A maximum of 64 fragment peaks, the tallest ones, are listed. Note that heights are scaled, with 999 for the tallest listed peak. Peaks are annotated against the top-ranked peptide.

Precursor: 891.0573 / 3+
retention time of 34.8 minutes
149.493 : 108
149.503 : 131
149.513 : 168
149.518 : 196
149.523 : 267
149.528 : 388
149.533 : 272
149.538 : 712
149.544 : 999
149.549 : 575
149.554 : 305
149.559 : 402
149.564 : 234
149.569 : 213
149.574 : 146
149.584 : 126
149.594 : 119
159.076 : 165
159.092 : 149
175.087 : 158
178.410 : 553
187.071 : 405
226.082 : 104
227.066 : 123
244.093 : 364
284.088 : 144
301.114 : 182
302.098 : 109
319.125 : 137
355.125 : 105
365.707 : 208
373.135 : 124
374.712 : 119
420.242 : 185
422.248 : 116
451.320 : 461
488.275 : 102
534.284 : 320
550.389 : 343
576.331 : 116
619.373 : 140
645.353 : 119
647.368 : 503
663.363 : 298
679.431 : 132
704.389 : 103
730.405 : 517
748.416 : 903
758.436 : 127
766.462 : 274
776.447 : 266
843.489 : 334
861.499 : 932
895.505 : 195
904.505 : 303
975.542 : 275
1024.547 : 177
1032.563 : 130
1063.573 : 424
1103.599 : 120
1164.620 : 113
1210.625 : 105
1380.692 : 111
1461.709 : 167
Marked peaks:
319.125	y3
420.242	b1
534.284	b2
647.368	b3
748.416	b4
861.499	b5
1063.573	b6
1164.620	b7
1380.692	b9
244.093	y2-H2O
301.114	y3-H2O
302.098	y3-NH3
730.405	b4-H2O
843.489	b5-H2O
619.373	a3
373.135	internal EGDA
159.092	immonium W
Peptide call: (+304.21)-DNLTLW(+15.99)TSENQGDEGDAGEGEN - weak, 40%
Observed mass: 2670.150 Da

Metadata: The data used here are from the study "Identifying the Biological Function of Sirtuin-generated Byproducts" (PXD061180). The analysed material came from Homo sapiens. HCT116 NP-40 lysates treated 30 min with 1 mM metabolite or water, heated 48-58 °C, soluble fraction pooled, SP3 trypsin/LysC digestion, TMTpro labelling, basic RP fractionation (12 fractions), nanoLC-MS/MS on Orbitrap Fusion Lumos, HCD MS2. Recorded for this sample: strain: HCT116; material: cell lysate; extract: soluble fraction after 48-58 °C heat gradient; multiplexed treatments: water control, O-acetyl-ADP-ribose, ADP-ribose, nicotinamide, NAD, AMP (1 mM each). Cleavage enzyme: trypsin. The spectra come from Orbitrap Fusion Lumos, and fragmentation was by HCD.